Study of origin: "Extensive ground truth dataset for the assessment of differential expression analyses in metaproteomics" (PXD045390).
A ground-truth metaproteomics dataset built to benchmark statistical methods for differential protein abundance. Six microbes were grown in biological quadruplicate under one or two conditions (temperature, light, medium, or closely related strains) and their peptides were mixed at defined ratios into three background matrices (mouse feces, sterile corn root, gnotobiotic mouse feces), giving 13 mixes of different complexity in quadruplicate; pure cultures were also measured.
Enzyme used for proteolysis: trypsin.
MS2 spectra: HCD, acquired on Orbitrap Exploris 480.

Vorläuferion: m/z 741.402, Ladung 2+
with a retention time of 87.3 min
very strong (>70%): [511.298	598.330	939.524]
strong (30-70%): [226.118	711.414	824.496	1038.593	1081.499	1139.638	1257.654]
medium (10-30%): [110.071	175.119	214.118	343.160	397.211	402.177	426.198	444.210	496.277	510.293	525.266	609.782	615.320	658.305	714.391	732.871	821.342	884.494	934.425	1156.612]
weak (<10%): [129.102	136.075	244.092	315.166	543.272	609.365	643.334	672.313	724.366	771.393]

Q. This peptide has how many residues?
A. 15 residues in total.

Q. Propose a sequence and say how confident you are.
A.
* VGGETVDLLSPPAAR, 0.99

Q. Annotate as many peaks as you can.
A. 129.102 (a2); 175.119 (y1); 214.118 (b3); 244.092 (int(GGE)); 315.166 (a4); 343.160 (b4); 426.198 (b5-H2O); 444.210 (b5); 511.298 (y5); 525.266 (b6-H2O); 543.272 (b6); 598.330 (y6); 658.305 (b7); 711.414 (y7); 771.393 (b8); 824.496 (y8); 939.524 (y9); 1038.593 (y10); 1139.638 (y11)

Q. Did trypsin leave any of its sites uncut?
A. The peptide contains none.

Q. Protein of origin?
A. P-type Zn(2+) transporter (RL4262, Q1MBD2, Rhizobium johnstonii), residues 527 to 541 (shared; other genes: 1).